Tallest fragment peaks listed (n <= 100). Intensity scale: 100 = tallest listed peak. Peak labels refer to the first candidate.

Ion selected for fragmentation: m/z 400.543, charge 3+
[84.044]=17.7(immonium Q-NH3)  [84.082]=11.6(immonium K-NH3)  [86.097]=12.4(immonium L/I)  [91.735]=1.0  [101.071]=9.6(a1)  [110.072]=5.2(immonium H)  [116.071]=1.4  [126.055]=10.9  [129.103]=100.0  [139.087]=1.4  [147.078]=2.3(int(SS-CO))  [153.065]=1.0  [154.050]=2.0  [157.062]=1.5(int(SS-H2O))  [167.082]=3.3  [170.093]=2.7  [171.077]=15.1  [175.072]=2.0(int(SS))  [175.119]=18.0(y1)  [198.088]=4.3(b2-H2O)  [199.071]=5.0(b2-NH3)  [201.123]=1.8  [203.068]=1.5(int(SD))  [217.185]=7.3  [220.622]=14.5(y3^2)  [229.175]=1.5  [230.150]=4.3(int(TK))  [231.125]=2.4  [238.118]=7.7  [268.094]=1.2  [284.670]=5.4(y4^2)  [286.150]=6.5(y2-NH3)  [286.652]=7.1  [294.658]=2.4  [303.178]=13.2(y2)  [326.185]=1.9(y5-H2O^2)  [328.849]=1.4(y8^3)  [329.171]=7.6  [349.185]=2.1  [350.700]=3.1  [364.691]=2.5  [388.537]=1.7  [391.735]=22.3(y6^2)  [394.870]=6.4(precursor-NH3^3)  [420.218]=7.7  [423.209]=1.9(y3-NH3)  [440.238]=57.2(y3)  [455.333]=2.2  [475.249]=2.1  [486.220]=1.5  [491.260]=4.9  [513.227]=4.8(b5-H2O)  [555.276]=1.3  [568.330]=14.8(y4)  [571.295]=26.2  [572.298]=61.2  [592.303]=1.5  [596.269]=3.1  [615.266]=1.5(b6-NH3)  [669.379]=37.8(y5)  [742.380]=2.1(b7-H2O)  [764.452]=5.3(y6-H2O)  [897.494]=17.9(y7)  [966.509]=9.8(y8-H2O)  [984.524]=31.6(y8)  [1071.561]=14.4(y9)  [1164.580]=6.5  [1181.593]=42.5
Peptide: QSSDLTKHQR
Confidence in the match: 99%
Not ruled out: none found
Formula: C48H82N18O18; Calculated monoisotopic mass: 1198.6054 Da; Matched intensity: 51%; Bonds covered: 9 of 9; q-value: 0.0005; Organism: Homo sapiens; Neutral mass: 1198.607 Da

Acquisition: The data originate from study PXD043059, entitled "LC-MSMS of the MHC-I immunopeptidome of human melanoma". The analysed material came from Homo sapiens. Recorded for this sample: extract: MHC class I immunoprecipitated peptides. A protease was not used on the sample before the peptides were measured. Spectra were acquired on orbitrap.